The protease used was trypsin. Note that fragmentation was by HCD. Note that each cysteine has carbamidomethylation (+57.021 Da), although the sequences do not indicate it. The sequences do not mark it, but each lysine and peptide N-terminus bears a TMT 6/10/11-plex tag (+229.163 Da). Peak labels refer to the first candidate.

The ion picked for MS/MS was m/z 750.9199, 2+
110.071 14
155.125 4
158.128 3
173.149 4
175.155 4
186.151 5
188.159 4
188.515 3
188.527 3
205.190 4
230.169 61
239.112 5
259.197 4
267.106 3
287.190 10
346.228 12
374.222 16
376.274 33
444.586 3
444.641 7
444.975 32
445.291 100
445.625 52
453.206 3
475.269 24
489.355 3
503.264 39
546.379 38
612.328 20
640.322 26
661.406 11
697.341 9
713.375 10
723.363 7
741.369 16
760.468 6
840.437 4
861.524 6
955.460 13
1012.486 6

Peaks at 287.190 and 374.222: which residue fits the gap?
The gap is 87.032, which matches serine (S), residue mass 87.032.

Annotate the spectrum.
y1: 376.274
y2: 489.355
y3: 546.379
y4: 661.406
y5: 760.468
y6: 861.524
b1: 287.190
b2: 374.222
b3: 503.264
b4: 640.322
b5: 741.369
b6: 840.437
b7: 955.460
b8: 1012.486
b5-H2O: 723.363
a1: 259.197
a2: 346.228
a3: 475.269
a4: 612.328
a5: 713.375
int(HT): 239.112
int(EH): 267.106
int(HTVN[+0.9840]): 453.206
imm. H: 110.071
intact tag: 230.169

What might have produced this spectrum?
GSEHTVN[+0.9840]GIK
Posterior probability: 0.99

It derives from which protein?
Carbonic anhydrase (cahz, A0A671VMP8), residues 104 to 113.

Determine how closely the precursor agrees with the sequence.
Expected m/z 750.9248; deviation -6.5 ppm.

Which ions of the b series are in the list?
b1, b2, b3, b4, b5, b6, b7 and b8.

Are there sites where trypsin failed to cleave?
None were missed.